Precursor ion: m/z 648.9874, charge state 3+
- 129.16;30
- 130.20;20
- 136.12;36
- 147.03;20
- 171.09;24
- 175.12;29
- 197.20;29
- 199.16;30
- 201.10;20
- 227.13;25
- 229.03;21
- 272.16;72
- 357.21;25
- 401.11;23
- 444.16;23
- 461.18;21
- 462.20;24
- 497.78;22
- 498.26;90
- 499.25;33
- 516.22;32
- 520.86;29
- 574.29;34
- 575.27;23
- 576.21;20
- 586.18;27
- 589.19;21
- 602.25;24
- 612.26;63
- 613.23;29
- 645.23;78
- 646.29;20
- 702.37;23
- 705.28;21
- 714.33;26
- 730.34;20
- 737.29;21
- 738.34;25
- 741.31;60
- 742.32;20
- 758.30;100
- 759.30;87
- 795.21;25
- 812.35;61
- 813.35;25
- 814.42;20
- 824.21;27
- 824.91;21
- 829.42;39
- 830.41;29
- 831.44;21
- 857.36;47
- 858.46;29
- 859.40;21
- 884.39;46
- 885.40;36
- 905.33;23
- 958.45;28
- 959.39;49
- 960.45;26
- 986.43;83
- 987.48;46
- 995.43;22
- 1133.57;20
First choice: MRLDELVEFAENPEPR
Probability correct: 99%
Modifications: none
Elemental formula: C84H133N23O28S
Theoretical neutral mass: 1943.9411 Da
Mass error: -0.4 ppm
Matched intensity: 51%
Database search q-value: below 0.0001
Organism: Trichodesmium erythraeum
Identified fragments: y1+ (175.12) | y2+ (272.16) | y4+ (498.26) | y5+ (612.26) | y6+ (741.31) | y7+ (812.35) | y8+ (959.39) | y14++ (829.42) | b4+ (516.22) | b5+ (645.23) | b6+ (758.30) | b7+ (857.36) | b8+ (986.43) | b9+ (1133.57) | a6+ (730.34) | b3++ or y3++ (201.10) | y3+ or b3+ (401.11) | y4+ 13C (499.25) | y5+ 13C (613.23) | b5+ 13C (646.29) | y6+ 13C (742.32) | y7+ 13C (813.35) | b7+ 13C (858.46) | y8+ 13C (960.45) | b8+ 13C (987.48)

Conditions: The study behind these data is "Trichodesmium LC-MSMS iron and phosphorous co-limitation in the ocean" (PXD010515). Derived from Trichodesmium erythraeum IMS101. Enzymatic digestion was performed using trypsin. Measurements were performed with Orbitrap Fusion as the instrument. Fragment tolerance: 0.5 m/z.